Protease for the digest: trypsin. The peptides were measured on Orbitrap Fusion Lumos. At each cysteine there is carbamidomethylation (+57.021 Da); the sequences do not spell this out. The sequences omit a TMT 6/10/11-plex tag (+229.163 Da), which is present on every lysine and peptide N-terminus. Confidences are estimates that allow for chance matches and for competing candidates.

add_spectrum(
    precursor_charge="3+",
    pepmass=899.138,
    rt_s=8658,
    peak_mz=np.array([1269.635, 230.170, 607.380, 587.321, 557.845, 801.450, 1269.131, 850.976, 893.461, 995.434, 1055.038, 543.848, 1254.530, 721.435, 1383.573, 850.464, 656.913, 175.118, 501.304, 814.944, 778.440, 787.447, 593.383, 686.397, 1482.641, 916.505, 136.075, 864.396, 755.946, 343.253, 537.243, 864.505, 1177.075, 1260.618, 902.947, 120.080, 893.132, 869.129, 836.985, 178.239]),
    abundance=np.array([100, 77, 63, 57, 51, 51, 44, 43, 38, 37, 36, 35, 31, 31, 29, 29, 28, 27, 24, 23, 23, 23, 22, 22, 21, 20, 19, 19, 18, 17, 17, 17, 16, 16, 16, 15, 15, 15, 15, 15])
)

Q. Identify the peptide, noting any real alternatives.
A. LEDGKLVVECVMNNVTCTR, 0.99

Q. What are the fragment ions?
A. y1 175.118, whole tag 230.170, b1 343.253, b5++ 501.304, y4 537.243, b6++ 557.845, b3 587.321, b7++ 607.380, b8++ 656.913, b9++ 721.435, b10++ 801.450, b11++ 850.976, y7 864.396, parent-H2O+++ 893.132, parent-NH3+++ 893.461, b12++ 916.505, y8 995.434, y16++ 1055.038, y18++ 1177.075, y10 1254.530, y11 1383.573, y12 1482.641

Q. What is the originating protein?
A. Fatty acid binding protein 5 (A0ABI7W789), residues 306 to 324; the same sequence is also encoded elsewhere (other genes: 3).